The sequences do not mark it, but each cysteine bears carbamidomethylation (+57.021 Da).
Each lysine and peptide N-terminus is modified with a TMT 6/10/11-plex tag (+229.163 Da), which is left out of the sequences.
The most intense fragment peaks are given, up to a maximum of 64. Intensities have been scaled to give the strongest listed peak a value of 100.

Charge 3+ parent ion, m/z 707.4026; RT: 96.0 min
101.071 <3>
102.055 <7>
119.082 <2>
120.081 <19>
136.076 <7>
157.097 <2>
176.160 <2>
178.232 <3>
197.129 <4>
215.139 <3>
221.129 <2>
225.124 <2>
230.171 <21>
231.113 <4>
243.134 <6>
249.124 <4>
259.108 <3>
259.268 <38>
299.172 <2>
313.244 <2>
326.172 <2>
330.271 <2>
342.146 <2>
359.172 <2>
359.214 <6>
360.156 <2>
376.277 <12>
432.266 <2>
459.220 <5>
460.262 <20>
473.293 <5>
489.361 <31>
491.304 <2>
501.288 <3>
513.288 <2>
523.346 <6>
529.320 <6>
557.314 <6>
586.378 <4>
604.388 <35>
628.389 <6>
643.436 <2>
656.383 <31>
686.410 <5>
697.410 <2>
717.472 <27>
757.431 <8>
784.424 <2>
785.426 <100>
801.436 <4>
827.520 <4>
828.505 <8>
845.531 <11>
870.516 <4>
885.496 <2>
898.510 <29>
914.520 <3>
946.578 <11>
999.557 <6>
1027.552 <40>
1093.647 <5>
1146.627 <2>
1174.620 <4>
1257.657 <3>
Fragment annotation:
489.361,y2
604.388,y3
717.472,y4
845.531,y5
946.578,y6
1093.647,y7
359.214,b1
460.262,b2
557.314,b3
656.383,b4
785.426,b5
898.510,b6
1027.552,b7
1174.620,b8
586.378,y3-H2O
827.520,y5-H2O
828.505,y5-NH3
1257.657,b9-H2O
432.266,a2
529.320,a3
628.389,a4
757.431,a5
870.516,a6
999.557,a7
1146.627,a8
197.129,internal-PV
215.139,internal-EL-CO
221.129,internal-FT-CO
225.124,internal-EL-H2O
231.113,internal-FT-H2O
243.134,internal-EL
249.124,internal-FT
326.172,internal-PVE
473.293,internal-DK
101.071,Q immonium
102.055,E immonium
120.081,F immonium
230.171,whole tag
Possible identities:
- ETPVELEFTQIDKL (prob. 99%)
PTMs: only the fixed ones
Theoretical neutral mass: 2119.1818 Da
Mass error: +2.0 ppm
Share of listed intensity explained: 80%
Organism: Bacillus subtilis
Precursor neutral mass: 2119.186 Da

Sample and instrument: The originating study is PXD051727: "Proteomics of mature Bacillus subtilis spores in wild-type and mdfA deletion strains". Sample species: Bacillus subtilis PY79. Sample conditions: strain: PY79; material: mature spores; extract: high pH reversed-phase peptide fraction; fraction: 2. The enzyme used for digestion was trypsin. Recorded on Orbitrap Fusion.